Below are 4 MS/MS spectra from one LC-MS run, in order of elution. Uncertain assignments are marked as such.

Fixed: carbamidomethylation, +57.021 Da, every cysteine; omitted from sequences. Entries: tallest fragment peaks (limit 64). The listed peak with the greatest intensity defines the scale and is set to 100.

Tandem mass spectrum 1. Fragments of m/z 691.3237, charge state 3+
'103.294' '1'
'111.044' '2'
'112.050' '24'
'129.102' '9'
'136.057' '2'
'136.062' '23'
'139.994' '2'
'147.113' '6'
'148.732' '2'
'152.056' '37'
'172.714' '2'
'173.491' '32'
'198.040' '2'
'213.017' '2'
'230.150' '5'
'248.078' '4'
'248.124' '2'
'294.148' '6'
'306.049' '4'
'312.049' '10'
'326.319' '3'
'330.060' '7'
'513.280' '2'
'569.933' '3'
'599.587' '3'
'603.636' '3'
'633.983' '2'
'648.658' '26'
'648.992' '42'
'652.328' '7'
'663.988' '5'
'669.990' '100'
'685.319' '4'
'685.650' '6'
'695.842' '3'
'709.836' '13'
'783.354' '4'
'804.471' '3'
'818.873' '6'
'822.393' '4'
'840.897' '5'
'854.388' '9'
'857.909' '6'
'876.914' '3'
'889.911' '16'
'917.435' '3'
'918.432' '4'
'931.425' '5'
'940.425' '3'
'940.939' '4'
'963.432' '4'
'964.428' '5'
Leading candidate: ARLAEQAERYDDM(+15.99)AAAM(+15.99)K - 0.90
Calculated mass: 2070.9463 Da
Precursor mass error: +1.4 ppm
Protein: 14-3-3 protein gamma (YWHAG, P61981)
Labelled peaks:
147.113,y1
294.148,y2
513.280,b9(2+)
652.328,b11(2+)
709.836,b12(2+)
783.354,b13(2+)
818.873,b14(2+)
854.388,b15(2+)
889.911,b16(2+)
963.432,b17(2+)
129.102,y1-H2O
230.150,y2-CH4SO
669.990,precursor-CH4SO(3+)
685.319,precursor-H2O(3+)
685.650,precursor-NH3(3+)

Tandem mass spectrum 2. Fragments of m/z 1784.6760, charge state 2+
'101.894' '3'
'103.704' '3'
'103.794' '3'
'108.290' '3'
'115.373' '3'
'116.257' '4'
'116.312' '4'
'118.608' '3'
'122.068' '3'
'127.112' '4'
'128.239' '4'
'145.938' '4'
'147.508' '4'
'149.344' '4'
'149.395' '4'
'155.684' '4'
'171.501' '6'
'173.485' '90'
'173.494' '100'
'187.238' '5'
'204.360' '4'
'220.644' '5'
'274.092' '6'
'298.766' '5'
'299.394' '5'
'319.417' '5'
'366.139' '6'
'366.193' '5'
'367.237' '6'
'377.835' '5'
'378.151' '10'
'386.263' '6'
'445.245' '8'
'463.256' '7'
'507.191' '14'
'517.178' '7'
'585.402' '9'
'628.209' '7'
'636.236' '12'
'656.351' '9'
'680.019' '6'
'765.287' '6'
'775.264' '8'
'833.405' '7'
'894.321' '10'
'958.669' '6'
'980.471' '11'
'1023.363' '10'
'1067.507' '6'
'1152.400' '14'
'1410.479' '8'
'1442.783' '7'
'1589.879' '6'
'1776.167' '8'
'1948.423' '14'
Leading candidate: VYSLPDGTFSSDEDEEEEEEEEEEEEEEET - 0.90
Calculated mass: 3567.3228 Da
Precursor mass error: +4.1 ppm
Protein: Eukaryotic translation initiation factor 3 subunit D (EIF3D, O15371)
Labelled peaks:
378.151,y3
507.191,y4
636.236,y5
765.287,y6
894.321,y7
1023.363,y8
1152.400,y9
1410.479,y11
463.256,b4
833.405,b8
980.471,b9
1067.507,b10
445.245,b4-H2O
1776.167,precursor-NH3(2+)
517.178,int(EEEE)

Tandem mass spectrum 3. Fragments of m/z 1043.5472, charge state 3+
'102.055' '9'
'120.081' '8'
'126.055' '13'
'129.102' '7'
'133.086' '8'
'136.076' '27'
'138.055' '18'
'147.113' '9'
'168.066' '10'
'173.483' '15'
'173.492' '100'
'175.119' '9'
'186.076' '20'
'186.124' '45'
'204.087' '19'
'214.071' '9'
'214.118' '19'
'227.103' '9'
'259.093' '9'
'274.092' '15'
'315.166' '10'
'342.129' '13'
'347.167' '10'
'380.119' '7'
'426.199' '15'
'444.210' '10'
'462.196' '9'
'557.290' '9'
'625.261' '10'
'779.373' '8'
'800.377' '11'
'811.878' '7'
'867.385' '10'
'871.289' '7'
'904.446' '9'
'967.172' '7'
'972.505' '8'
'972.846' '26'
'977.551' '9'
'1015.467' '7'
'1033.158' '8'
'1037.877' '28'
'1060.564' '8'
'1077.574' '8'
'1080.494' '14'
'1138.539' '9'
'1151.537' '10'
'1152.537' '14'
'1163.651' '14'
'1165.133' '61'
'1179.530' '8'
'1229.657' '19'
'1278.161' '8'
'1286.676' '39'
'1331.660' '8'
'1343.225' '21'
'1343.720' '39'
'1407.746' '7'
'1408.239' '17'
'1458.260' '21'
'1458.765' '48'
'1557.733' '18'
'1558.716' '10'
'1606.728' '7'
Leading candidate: NVTELNEPLSNEERNLLSVAYKNVVGAR - 0.90
Calculated mass: 3127.6262 Da
Precursor mass error: -2.1 ppm
Protein: 14-3-3 protein gamma (YWHAG, P61981)
Labelled peaks:
175.119,y1
977.551,y9
1163.651,y11
1165.133,y21(2+)
1229.657,y22(2+)
1286.676,y23(2+)
1343.225,y24(2+)
1407.746,y25(2+)
1458.260,y26(2+)
972.505,y26(3+)
214.118,b2
315.166,b3
444.210,b4
557.290,b5
800.377,b7
1278.161,y23-NH3(2+)
426.199,b4-H2O
186.124,a2
1037.877,precursor-NH3(3+)
102.055,immonium E
136.076,immonium Y
972.846,y26(3+) isotope
1343.720,y24(2+) isotope
1408.239,y25(2+) isotope
1458.765,y26(2+) isotope

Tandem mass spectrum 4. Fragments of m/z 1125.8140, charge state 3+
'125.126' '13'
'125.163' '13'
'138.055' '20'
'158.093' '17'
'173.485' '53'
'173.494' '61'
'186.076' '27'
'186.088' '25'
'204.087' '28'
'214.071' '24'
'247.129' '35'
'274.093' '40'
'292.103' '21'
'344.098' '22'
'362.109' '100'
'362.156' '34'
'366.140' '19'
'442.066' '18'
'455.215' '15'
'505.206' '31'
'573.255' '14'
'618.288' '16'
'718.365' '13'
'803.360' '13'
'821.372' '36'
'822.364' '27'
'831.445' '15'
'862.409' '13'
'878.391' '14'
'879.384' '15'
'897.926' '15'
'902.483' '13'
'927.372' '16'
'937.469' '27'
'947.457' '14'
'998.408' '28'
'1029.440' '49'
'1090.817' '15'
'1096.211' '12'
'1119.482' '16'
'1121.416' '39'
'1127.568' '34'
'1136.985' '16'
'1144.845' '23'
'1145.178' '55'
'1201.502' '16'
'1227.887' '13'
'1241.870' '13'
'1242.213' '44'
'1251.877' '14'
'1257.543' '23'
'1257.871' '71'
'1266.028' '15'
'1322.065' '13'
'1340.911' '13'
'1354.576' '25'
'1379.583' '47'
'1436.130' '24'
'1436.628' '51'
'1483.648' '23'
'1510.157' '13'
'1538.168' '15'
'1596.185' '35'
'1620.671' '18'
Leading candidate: NADGFIDLEEYIGDM(+15.99)YSHDGNTDEPEWVK - 0.60
Labelled peaks:
998.408,y17(2+)
1322.065,y22(2+)
1379.583,y23(2+)
1436.130,y24(2+)
1538.168,y26(2+)
186.088,b2
505.206,b5
618.288,b6
158.093,a2
1436.628,y24(2+) isotope

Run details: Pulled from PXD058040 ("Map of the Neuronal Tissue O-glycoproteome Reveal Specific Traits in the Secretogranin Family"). The sample is from Homo sapiens. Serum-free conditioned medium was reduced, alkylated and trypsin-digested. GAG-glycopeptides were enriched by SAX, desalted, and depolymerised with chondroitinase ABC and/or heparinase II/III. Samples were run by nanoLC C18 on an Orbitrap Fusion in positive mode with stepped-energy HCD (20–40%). Conditions of this sample: strain: SH-SY5Y; material: conditioned culture medium (secretome); genotype: wild type; medium: serum-free RPMI. Peptides were generated by digestion with trypsin. The instrument in this experiment was Orbitrap Fusion; ions were fragmented by HCD.